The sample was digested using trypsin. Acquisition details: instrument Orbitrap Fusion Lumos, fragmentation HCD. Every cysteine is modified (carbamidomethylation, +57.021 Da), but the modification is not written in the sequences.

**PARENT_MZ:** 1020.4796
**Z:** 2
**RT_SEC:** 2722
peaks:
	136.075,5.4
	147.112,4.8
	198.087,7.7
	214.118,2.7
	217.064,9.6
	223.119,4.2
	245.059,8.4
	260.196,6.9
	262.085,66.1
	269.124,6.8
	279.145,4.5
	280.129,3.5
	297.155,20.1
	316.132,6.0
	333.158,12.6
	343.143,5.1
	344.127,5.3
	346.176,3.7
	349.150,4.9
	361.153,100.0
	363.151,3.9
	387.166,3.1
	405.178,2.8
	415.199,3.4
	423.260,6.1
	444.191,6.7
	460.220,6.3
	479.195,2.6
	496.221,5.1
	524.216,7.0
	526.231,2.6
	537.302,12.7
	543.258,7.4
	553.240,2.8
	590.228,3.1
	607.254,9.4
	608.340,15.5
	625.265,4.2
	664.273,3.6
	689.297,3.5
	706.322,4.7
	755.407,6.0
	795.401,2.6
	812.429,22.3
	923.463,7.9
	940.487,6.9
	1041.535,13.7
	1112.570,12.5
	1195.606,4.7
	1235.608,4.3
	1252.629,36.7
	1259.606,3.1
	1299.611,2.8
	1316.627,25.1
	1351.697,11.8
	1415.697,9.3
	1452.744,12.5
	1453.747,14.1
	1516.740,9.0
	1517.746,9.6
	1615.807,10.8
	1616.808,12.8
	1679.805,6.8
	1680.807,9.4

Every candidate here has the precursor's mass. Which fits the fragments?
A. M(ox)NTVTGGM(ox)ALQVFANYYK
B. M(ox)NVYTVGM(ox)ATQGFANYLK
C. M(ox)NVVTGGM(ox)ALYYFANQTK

Candidate B. Looking at matched b and y ions, we get 2 for A, 19 for B and 5 for C.

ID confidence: secure
Fragment annotation:
136.075,imm Y
147.112,y(1)
198.087,b(2)-CH4SO
214.118,internal NV
245.059,b(2)-NH3
260.196,y(2)
262.085,b(2)
297.155,b(3)-CH4SO
333.158,a(3)
343.143,b(3)-H2O
344.127,b(3)-NH3
349.150,internal ANY
361.153,b(3)
405.178,internal TVGM(ox)
423.260,y(3)
460.220,b(4)-CH4SO
496.221,a(4)
524.216,b(4)
537.302,y(4)
607.254,b(5)-H2O
608.340,y(5)
625.265,b(5)
706.322,b(6)-H2O
755.407,y(6)
795.401,y(7)-NH3
812.429,y(7)
923.463,y(8)-NH3
940.487,y(8)
1041.535,y(9)
1112.570,y(10)
1195.606,y(11)-CH4SO
1252.629,y(12)-CH4SO
1259.606,y(11)
1299.611,y(12)-NH3
1316.627,y(12)
1351.697,y(13)-CH4SO
1415.697,y(13)
1452.744,y(14)-CH4SO
1453.747,y(14)-CH4SO isotope
1516.740,y(14)
1517.746,y(14) isotope
1615.807,y(15)-CH4SO
1616.808,y(15)-CH4SO isotope
1679.805,y(15)
1680.807,y(15) isotope